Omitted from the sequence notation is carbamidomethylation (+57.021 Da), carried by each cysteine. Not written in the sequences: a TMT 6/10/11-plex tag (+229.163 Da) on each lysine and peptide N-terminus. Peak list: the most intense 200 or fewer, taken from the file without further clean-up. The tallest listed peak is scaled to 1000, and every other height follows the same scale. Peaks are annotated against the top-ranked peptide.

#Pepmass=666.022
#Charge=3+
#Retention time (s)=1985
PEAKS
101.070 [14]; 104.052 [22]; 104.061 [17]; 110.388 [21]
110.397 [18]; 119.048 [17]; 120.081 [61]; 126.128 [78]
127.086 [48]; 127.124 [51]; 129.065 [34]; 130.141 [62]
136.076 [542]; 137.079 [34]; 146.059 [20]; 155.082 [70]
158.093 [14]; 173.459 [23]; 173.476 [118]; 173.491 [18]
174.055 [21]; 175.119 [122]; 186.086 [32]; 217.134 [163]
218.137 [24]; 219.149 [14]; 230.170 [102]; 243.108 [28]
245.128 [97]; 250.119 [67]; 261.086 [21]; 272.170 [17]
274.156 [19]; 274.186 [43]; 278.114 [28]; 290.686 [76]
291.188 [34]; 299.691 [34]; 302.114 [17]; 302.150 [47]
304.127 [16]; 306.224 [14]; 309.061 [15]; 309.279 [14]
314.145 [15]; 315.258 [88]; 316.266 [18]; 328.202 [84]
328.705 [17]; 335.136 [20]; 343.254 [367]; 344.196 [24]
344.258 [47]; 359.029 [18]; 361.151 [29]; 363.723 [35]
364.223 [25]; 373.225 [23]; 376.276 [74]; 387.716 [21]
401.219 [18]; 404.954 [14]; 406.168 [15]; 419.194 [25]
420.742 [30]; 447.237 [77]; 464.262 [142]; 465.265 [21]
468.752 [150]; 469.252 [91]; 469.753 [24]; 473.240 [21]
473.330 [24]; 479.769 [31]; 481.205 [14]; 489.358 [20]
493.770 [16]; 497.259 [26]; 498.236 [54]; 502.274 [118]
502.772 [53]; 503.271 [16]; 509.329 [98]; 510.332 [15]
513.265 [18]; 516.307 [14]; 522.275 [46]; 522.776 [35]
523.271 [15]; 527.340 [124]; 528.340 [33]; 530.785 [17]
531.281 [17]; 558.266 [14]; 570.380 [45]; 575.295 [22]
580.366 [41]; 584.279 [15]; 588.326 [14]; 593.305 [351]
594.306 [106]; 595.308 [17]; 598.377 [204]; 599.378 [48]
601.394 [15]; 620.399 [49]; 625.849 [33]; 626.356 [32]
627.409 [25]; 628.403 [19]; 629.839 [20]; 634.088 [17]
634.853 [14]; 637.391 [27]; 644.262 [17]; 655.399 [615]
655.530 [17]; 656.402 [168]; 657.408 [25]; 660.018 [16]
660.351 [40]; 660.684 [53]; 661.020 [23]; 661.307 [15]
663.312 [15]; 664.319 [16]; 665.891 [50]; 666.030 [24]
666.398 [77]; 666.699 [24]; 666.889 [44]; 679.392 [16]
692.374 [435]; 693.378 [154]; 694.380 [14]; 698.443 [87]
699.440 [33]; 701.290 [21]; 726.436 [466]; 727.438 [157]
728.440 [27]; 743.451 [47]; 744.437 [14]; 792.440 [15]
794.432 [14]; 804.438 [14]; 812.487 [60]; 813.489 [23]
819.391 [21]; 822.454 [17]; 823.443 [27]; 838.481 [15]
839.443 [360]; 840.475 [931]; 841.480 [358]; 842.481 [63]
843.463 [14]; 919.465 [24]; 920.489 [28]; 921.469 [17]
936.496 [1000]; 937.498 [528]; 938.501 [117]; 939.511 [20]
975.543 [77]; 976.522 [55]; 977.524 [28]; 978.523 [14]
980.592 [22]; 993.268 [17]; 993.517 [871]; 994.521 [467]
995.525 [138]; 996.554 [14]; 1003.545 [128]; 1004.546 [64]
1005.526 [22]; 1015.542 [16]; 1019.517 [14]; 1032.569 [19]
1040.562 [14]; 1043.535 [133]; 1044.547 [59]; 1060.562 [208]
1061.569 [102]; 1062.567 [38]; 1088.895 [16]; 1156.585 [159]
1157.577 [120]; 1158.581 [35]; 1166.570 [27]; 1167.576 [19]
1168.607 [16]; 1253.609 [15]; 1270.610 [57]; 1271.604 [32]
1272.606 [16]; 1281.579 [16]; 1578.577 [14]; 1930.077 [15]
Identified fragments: 175.12 y1 | 274.19 y2 | 464.26 y3 | 593.31 y4 | 692.37 y5 | 839.44 y6 | 936.50 y7 | 468.75 y7^2 | 993.52 y8 | 497.26 y8^2 | 1156.59 y9 | 343.25 b1 | 527.34 b3 | 598.38 b4 | 655.40 b5 | 726.44 b6 | 840.48 b7 | 1003.55 b8 | 1060.56 b9 | 158.09 y1-NH3 | 447.24 y3-NH3 | 575.30 y4-H2O | 919.47 y7-NH3 | 1253.61 y10-NH3 | 509.33 b3-H2O | 580.37 b4-H2O | 637.39 b5-H2O | 1043.54 b9-NH3 | 315.26 a1 | 570.38 a4 | 698.44 a6 | 812.49 a7 | 975.54 a8 | 1032.57 a9 | 660.02 p-H2O^3 | 660.35 p-NH3^3 | 101.07 int. AG-CO | 127.09 int. GP-CO | 129.07 int. AG | 155.08 int. GP | 186.09 int. AN | 217.13 int. PF-CO | 243.11 int. GAN | 245.13 int. PF | 250.12 int. NY-CO | 278.11 int. NY | 302.15 int. GPF | 314.15 int. AGAN | 335.14 int. NYG | 344.20 int. PFV | 401.22 int. GPFV | 419.19 int. VEW[+3.9949] | 473.24 int. PFVE | 663.31 int. PFVEW[+3.9949] | 120.08 imm. F | 136.08 imm. Y | 230.17 cleaved tag | 126.13 tag reporter | 127.12 tag reporter | 130.14 tag reporter | 137.08 imm. Y 13C | 218.14 int. PF-CO 13C | 344.26 b1 13C | 465.27 y3 13C | 469.25 y7^2 13C | 469.75 y7^2 13C2 | 510.33 b3-H2O 13C | 528.34 b3 13C | 594.31 y4 13C | 595.31 y4 13C2 | 599.38 b4 13C | 656.40 b5 13C | 657.41 b5 13C2 | 660.68 p-NH3^3 13C | 661.02 p-NH3^3 13C2 | 693.38 y5 13C | 694.38 y5 13C2 | 727.44 b6 13C | 728.44 b6 13C2 | 813.49 a7 13C | 841.48 b7 13C | 842.48 b7 13C2 | 937.50 y7 13C | 938.50 y7 13C2 | 939.51 y7 13C3 | 994.52 y8 13C | 995.53 y8 13C2 | 1004.55 b8 13C | 1044.55 b9-NH3 13C | 1061.57 b9 13C | 1062.57 b9 13C2
Putative peptide: IPSAGANYGPFVEW[+3.9949]VR
Confidence in the match: 90%
Mods: oxidation to kynurenine on W14; Molecular formula: C90[13C]4H139N22[15N]O25; Monoisotopic mass: 1995.0417 Da; Share of listed intensity explained: 81%; From protein: Flagellar associated protein (CHLRE_02g077750v5, A0A2K3E094); Residues: 735-750; Species: Chlamydomonas reinhardtii; Measured neutral mass: 1995.044 Da; Order taken from the database: P2-S3

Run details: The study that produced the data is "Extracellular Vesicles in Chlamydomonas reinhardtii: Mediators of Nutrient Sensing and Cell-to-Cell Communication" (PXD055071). Taxonomy: Chlamydomonas reinhardtii. Sample conditions: material: extracellular vesicles from culture medium. Digestion protease: trypsin. MS instrument: Orbitrap Fusion | fragmentation: HCD.